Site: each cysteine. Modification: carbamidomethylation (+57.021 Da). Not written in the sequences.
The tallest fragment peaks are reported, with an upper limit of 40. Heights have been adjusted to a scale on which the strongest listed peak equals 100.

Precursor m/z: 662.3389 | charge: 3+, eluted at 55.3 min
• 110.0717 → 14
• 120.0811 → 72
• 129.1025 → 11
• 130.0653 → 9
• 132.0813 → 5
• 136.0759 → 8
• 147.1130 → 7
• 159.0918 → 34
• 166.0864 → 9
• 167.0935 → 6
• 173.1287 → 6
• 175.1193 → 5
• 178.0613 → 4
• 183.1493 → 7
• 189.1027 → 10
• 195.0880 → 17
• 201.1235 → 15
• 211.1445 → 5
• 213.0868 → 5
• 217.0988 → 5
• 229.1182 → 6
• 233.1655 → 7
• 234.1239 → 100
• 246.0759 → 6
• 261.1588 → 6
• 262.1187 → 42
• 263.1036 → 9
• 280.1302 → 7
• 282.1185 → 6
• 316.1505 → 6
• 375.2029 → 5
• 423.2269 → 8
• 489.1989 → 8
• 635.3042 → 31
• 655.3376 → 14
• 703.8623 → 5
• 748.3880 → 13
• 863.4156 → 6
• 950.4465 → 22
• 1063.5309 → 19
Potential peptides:
  GHSIELIHHLGDPLWNF, probable
Modified residues: none
Chemical formula: C93H133N25O24
Calculated monoisotopic mass: 1983.9955 Da
Mass error: -0.3 ppm
Cleavages seen: 6 of 16
Protein match: Translation machinery-associated protein 20 (TMA20, P89886)
Species: Saccharomyces cerevisiae
Measured neutral mass: 1983.995 Da
Cleavage: one end was not made by the enzyme
What each peak is:
imm(H) 110.0717
imm(F) 120.0811
imm(W) 159.0918
y1 166.0864
a2 167.0935
b4-H2O++ 189.1027
b2 195.0880
y2-H2O 262.1187
y2-NH3 263.1036
y2 280.1302
b3 282.1185
b12++ 655.3376
b13++ 703.8623

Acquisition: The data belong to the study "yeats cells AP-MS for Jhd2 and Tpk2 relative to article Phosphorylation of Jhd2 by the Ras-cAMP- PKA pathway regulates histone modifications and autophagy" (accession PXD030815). Sample origin: Saccharomyces cerevisiae. The protease here was trypsin. MS/MS on Q Exactive HF, fragmentation by HCD.